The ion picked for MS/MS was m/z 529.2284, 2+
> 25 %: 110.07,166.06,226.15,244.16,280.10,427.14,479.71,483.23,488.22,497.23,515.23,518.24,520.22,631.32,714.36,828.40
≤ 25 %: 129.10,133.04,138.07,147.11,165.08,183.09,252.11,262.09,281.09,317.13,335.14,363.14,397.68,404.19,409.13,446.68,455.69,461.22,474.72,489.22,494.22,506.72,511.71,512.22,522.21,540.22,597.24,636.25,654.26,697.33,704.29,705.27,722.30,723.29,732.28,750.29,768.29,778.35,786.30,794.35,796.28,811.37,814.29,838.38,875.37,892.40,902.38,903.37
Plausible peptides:
- (+27.99)-HNM(+15.99)LGGC(+57.02)PK (90%)
Mods: formylation on the N-terminus, oxidation on M3 and carbamidomethylation on C7 | Elemental formula: C42H68N14O14S2 | Theoretical neutral mass: 1056.4481 Da | Mass error: -5.5 ppm | Matched intensity: 68% | Bonds covered: 8 of 8 | From protein: Glutathione S-transferase class-mu 26 kDa isozyme (P08515) | Protein positions: 79-87 | Organism: Schistosoma japonicum
Assignments: {"y2": 244.16, "y5": 518.24, "parent-H2O^2+": 520.22, "b2": 280.10, "y6": 631.32, "b1": 166.06, "y7-CH4SO": 714.36, "y8-CH4SO": 828.40, "imm H": 110.07, "parent-CH4SO^2+": 497.23, "b3": 427.14, "y2-H2O": 226.15, "a2": 252.11, "y8": 892.40, "y7": 778.35, "b3-CH4SO": 363.14, "b2-H2O": 262.09, "y4": 461.22, "b4": 540.22, "b3-H2O": 409.13, "y3": 404.19, "a7": 786.30, "y1-H2O": 129.10, "b7-H2O": 796.28, "b6": 654.26, "y1": 147.11, "b7": 814.29, "b4-H2O": 522.21, "b5": 597.24, "b7-CH4SO": 750.29, "a1": 138.07, "imm C(cam)": 133.04, "b6-H2O": 636.25, "y8-NH3": 875.37}

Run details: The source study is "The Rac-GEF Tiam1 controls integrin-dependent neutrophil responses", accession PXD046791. In terms of species, the sample is from Mus musculus. Conditions of this sample: material: neutrophils; treatment: fMLP; bait GST-Rac1-G15A; extract: GST-Rac1-G15A pull-down, high-pH reversed-phase fractions. For digestion, trypsin was used. Acquisition details: instrument Orbitrap Fusion Lumos, fragmentation HCD.